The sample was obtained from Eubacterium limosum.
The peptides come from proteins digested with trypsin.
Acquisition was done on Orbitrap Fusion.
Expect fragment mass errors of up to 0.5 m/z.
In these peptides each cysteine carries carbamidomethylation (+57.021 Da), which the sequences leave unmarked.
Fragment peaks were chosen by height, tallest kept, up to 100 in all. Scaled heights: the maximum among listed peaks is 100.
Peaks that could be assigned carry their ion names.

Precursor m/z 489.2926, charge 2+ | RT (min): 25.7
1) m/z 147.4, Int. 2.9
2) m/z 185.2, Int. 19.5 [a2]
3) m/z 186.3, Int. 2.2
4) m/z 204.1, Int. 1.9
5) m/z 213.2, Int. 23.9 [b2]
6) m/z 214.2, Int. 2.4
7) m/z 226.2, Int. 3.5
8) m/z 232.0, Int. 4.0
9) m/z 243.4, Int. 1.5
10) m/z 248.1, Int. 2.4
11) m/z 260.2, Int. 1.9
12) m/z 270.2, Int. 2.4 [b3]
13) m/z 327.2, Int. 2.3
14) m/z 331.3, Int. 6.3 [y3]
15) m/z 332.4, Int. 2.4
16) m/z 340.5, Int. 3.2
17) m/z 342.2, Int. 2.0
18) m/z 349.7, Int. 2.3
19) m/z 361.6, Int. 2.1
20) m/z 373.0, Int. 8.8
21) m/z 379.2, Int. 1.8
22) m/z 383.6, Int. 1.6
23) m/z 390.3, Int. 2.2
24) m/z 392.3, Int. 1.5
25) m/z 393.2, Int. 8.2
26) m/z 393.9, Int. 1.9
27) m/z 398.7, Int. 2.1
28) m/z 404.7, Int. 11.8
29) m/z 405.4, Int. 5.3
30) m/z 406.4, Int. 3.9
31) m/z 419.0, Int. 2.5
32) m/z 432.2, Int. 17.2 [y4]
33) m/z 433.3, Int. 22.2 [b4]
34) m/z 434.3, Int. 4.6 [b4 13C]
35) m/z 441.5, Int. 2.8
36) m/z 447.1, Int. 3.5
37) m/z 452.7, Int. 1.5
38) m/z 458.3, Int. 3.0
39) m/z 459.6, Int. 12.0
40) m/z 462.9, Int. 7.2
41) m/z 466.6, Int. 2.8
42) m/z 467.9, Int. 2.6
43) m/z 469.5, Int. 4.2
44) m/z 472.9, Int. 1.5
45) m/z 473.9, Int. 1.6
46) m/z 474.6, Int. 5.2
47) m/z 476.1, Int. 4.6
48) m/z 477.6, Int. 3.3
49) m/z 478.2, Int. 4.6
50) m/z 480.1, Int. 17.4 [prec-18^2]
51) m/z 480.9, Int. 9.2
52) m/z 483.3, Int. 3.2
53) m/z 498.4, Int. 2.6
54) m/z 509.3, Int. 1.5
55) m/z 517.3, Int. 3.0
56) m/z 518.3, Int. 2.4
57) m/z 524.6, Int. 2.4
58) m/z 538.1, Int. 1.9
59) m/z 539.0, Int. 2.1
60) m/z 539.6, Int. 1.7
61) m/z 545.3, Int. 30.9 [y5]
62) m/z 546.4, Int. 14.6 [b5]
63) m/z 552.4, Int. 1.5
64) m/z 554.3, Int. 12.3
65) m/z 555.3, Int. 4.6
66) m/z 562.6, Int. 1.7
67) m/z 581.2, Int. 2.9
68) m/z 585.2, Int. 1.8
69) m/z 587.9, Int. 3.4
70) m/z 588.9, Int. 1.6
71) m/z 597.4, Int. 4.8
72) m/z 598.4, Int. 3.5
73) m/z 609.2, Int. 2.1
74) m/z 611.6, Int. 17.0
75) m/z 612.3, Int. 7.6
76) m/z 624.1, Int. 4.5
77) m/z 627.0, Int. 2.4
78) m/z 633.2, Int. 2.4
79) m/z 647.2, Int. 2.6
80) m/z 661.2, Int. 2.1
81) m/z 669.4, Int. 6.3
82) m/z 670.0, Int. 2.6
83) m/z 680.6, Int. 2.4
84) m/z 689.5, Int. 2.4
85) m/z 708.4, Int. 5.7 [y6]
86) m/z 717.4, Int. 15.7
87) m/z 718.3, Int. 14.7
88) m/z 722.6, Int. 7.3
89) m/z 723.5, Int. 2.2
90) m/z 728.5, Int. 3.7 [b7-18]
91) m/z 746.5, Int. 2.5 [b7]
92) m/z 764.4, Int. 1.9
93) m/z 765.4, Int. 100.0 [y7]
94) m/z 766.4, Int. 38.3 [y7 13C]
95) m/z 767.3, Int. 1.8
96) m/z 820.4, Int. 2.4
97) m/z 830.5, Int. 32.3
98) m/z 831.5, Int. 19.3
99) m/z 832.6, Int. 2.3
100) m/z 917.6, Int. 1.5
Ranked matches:
1. IVGYITVGR | secure
Error: +0.1 ppm